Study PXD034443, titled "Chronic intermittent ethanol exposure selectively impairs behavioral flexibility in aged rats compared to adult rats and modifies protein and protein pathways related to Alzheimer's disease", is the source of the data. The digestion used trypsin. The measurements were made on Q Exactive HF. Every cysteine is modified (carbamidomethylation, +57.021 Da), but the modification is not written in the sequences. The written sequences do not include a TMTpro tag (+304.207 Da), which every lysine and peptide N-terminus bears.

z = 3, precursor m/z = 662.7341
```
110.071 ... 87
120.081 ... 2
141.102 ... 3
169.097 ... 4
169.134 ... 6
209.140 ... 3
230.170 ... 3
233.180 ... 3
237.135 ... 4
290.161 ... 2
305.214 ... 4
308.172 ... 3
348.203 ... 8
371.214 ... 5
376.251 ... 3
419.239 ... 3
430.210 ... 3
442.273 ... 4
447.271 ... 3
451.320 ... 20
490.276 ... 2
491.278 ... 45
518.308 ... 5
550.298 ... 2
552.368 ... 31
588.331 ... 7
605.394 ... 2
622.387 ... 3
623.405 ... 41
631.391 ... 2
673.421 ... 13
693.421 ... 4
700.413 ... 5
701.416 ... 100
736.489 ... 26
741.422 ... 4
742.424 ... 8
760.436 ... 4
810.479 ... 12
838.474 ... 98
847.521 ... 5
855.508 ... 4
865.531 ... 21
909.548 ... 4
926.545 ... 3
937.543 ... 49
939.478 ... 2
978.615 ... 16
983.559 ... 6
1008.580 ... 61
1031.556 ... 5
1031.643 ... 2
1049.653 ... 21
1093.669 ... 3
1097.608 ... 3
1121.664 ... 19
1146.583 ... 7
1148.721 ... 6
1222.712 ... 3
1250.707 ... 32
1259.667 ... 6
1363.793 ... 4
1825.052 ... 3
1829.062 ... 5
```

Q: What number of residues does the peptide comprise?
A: Residue count: 13.

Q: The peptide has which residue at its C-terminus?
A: Lysine, K.

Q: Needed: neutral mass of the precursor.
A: 1985.180 Da, found by subtracting 1.00728 from the m/z and multiplying the difference by 3.

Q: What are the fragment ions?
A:
110.07 → imm. H
209.14 → int HV-28
237.14 → int HV
305.21 → tag ion
308.17 → int HVA
348.20 → int PLH
376.25 → b_1
447.27 → int PLHV
451.32 → y_1
491.28 → b_2
518.31 → int PLHVA
552.37 → y_2
588.33 → b_3
605.39 → y_3-18
623.41 → y_3
631.39 → int PLHVAL
673.42 → a_4
701.42 → b_4
736.49 → y_4
810.48 → a_5
838.47 → b_5
847.52 → y_5-18
865.53 → y_5
909.55 → a_6
937.54 → b_6
978.62 → y_6
1008.58 → b_7
1031.64 → y_7-18
1049.65 → y_7
1093.67 → a_8
1121.66 → b_8
1148.72 → y_8
1222.71 → a_9
1250.71 → b_9
1363.79 → b_10

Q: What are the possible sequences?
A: ADPLHVALEIATK
Confidence: firm, 99%

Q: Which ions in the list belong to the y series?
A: y1, y2, y3, y4, y5, y6, y7 and y8.

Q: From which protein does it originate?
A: Rho GTPase-activating protein 39 (Arhgap39, A6HSD4), residues 756 to 768.